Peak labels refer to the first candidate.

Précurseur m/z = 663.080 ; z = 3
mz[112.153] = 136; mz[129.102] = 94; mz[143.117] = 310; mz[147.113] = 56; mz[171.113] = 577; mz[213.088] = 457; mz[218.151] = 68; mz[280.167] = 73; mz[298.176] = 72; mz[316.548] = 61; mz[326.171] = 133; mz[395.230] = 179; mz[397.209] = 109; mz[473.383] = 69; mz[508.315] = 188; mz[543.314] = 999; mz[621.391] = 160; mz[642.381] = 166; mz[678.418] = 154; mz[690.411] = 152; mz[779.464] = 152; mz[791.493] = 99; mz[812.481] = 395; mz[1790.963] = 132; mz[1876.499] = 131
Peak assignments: y1-H2O = 129.102; a2 = 143.117; y1 = 147.113; b2 = 171.113; PD internal = 213.088; y2 = 218.151; PSL-H2O internal = 280.167; PSL internal = 298.176; PDI internal = 326.171; IPPS internal = 395.230; PDIA internal = 397.209; PPSLL internal = 508.315; y5 = 543.314; y6 = 642.381; b7 = 678.418; y8 = 812.481
Possible peptides:
- VAIPPSLLISAIGIVPDIAK: 0.90
PTMs: none | Explained intensity: 79% | Bond coverage: 7 of 19 | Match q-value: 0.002 | Protein match: Phosphoribosylformylglycinamidine synthase subunit PurL (purL, S5ZXG4) | Location: 776-795

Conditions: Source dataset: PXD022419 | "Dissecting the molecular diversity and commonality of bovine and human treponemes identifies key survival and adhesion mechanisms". Proteins were cut into peptides with trypsin. For these measurements the instrument was Q Exactive.